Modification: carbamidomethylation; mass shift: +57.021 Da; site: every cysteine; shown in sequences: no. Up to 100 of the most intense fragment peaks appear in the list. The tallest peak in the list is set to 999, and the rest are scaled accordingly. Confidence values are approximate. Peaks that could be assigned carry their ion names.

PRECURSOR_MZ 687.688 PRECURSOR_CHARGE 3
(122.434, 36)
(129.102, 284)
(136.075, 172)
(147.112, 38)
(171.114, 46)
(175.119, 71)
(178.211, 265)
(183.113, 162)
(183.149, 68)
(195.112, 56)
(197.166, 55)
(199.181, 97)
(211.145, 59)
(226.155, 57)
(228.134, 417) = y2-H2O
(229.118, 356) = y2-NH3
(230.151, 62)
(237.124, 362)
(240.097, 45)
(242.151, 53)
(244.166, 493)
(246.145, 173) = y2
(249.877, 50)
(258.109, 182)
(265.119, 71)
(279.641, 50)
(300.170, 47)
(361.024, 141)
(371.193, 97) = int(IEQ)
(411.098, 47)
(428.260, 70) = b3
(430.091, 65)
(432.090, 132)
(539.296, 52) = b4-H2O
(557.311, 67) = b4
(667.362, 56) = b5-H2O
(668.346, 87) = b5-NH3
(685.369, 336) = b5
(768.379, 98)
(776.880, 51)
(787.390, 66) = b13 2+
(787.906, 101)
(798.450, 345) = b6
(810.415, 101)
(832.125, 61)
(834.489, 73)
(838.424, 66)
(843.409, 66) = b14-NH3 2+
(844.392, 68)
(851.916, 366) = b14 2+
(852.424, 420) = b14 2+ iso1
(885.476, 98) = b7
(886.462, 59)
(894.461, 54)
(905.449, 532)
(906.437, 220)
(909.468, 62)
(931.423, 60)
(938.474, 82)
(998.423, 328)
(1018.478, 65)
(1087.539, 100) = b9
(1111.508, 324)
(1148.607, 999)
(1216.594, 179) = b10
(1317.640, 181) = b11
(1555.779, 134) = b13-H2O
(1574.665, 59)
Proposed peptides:
#1 KWIEQLSSDETKQEIQV (0.99)
Mods: none
Chemical formula: C90H145N23O32
Cleavages seen: 11 of 16

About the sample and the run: Species listed for the study: Spodoptera frugiperda and Trichoplusia ni. Experimental condition: strain: High Five; material: cells; extract: tryptic peptides, high pH reversed-phase prefractionated; method: MaxQuant Andromeda peak list, HCD FTMS. The protein sample was treated with trypsin for digestion. Fragment peaks have been charge-reduced to 1+ wherever their charge could be determined.